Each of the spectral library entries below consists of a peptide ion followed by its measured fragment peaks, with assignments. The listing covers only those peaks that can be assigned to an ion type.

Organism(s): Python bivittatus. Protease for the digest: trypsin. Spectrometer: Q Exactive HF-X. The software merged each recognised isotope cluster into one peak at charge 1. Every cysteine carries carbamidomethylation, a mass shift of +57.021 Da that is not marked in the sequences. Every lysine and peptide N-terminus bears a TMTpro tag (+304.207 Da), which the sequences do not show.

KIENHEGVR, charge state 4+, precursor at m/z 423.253
110.072 100 imm. H
112.087 6 imm. R-NH3
157.097 6 int. GV
158.092 14 y1-NH3
175.119 49 y1
305.214 28 cleaved tag
331.209 57 y3
442.241 10 y4-H2O
460.252 55 y4
597.310 37 y5
694.327 9 y6-NH3
709.522 4 a1
711.354 18 y6
737.516 25 b1
823.371 7 y7-NH3
840.396 14 y7
850.600 12 b2
936.455 7 y8-NH3
951.648 7 a3
953.480 13 y8
979.644 29 b3
1065.691 13 a4
1093.686 62 b4
1202.750 8 a5
1213.721 7 b5-NH3
1230.746 5 b5
1416.809 5 b7
1689.988 7 prec
P(correct): 0.99